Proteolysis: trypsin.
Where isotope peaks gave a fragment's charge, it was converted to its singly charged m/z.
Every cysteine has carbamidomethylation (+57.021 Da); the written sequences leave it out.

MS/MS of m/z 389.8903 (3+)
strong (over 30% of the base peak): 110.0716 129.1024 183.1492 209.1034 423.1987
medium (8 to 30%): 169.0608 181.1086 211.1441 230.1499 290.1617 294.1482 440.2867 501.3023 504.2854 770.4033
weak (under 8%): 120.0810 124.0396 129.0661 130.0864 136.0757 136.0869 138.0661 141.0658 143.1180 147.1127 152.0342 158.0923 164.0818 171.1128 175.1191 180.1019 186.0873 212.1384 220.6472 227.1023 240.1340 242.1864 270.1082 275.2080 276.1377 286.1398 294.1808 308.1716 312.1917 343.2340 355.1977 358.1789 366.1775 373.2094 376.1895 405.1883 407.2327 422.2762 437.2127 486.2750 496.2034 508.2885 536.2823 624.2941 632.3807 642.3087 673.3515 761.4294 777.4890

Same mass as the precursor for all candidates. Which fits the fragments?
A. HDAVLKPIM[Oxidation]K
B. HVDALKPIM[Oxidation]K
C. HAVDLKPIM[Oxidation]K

C fits best.

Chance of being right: 0.99
Peak assignments: 110.0716 -> imm(H) | 129.1024 -> y1-H2O | 130.0864 -> y1-NH3 | 147.1127 -> y1 | 181.1086 -> a2 | 209.1034 -> b2 | 230.1499 -> y2-CH4SO | 276.1377 -> y2-H2O | 286.1398 -> AVD internal | 290.1617 -> b3-H2O | 294.1482 -> y2 | 308.1716 -> b3 | 343.2340 -> y3-CH4SO | 358.1789 -> PIM[Oxidation] internal | 405.1883 -> b4-H2O | 407.2327 -> y3 | 423.1987 -> b4 | 440.2867 -> y4-CH4SO | 486.2750 -> y4-H2O | 504.2854 -> y4 | 508.2885 -> a5 | 536.2823 -> b5 | 632.3807 -> y5 | 761.4294 -> b7